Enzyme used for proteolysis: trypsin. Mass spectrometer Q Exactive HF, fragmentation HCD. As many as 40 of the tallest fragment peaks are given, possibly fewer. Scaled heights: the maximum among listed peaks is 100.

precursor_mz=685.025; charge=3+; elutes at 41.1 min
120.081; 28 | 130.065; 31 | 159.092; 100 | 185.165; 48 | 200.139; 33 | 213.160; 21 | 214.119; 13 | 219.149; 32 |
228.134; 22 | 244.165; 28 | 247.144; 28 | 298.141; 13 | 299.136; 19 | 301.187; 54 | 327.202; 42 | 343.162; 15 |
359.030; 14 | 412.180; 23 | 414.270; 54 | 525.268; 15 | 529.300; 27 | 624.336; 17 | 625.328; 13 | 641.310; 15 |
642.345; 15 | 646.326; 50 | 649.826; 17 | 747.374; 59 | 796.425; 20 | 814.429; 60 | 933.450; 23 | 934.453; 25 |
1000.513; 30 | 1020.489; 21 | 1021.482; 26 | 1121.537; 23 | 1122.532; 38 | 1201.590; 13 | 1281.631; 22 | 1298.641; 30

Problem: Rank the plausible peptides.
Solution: {"IVNIDSIPSNWEGVDIGPK": "firm"}

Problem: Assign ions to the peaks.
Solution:
| m/z | ion |
|---|---|
| 159.092 | immonium W |
| 814.429 | y8 |
| 301.187 | y3 |
| 414.270 | y4 |
| 185.165 | a2 |
| 327.202 | b3 |
| 200.139 | int. NI-CO |
| 1000.513 | y9 |
| 1298.641 | y12 |
| 244.165 | y2 |
| 529.300 | y5 |
| 1281.631 | y12-NH3 |
| 228.134 | int. NI |
| 213.160 | b2 |
| 796.425 | y8-H2O |
| 299.136 | int. PSN |
| 649.826 | y12²⁺ |
| 624.336 | b6-H2O |
| 642.345 | b6 |
| 641.310 | y12-NH3²⁺ |
| 343.162 | int. NID |
| 1201.590 | y11 |
| 625.328 | b6-NH3 |
| 214.119 | int. VN |

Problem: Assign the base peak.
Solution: It is immonium W at m/z 159.092: the immonium ion of tryptophan.

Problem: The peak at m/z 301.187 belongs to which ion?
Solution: m/z 301.187 is due to y3, that is, the last 3 residues (GPK), charge 1+.